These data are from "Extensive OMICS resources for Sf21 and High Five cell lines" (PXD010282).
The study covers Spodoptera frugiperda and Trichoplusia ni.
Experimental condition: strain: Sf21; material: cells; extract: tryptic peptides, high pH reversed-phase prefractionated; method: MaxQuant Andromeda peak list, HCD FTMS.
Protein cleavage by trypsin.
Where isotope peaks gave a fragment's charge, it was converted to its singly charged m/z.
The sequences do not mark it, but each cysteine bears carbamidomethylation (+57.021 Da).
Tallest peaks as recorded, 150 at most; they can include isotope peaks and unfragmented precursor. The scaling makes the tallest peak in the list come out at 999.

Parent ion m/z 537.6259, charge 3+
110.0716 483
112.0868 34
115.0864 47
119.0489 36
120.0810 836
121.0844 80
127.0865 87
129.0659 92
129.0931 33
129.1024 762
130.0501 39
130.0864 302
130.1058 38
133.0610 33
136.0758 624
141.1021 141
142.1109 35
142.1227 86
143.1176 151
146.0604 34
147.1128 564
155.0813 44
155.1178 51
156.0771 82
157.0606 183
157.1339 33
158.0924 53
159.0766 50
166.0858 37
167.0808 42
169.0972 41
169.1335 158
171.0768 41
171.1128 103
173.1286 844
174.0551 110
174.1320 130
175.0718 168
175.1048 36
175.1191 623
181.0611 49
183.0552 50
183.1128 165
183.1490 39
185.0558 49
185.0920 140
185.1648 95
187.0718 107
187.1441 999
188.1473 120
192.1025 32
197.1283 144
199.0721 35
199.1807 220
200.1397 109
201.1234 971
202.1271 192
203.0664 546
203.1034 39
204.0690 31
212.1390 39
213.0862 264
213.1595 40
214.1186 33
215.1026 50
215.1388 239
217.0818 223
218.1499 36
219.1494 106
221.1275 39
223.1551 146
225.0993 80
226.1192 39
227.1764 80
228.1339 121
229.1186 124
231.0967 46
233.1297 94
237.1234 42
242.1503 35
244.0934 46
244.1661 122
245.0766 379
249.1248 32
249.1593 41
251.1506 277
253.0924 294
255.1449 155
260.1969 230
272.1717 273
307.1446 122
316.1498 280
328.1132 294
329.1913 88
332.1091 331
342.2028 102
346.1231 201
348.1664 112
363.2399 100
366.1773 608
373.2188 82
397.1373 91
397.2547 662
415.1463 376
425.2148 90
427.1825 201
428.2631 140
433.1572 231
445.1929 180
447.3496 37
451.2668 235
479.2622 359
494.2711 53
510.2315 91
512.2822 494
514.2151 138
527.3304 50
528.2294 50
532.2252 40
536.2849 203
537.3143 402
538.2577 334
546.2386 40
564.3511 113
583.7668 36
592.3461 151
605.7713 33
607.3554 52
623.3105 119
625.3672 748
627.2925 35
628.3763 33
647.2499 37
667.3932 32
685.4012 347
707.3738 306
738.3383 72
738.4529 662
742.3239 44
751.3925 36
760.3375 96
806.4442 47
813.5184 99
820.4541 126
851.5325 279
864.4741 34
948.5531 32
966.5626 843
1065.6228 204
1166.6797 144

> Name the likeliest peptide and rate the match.
ISDETVDIILDHIK
Chance of being right: 99%
Not ruled out: none

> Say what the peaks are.
mz,ion
201.1234,b2
173.1286,a2
966.5626,y8
129.1024,y1-H2O
625.3672,y5
397.2547,y3
738.4529,y6
366.1773,int. LDH
147.1128,y1
512.2822,y4
110.0716,imm(H)
479.2622,int. ILDH
332.1091,int. SDE
130.0864,y1-NH3
328.1132,int. DET-H2O
316.1498,b3
851.5325,y7
433.1572,int. SDET
260.1969,y2
1065.6228,y9
346.1231,int. DET
427.1825,b4-H2O
202.1271,b2 isotope
445.1929,b4
183.1128,b2-H2O
1166.6797,y10
174.1320,a2 isotope
342.2028,int. DII
760.3375,b7
494.2711,y4-H2O
607.3554,y5-H2O
528.2294,b5-H2O
742.3239,b7-H2O
546.2386,b5
130.1058,y1-H2O isotope
627.2925,b6-H2O
948.5531,y8-H2O

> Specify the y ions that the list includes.
y1, y2, y3, y4, y5, y6, y7, y8, y9 and y10.

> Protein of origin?
Uridine 5'-monophosphate synthase (LOC118277647, A0A9R0DGS5, Spodoptera frugiperda), residues 183 to 196.

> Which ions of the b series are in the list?
b2, b3, b4, b5 and b7.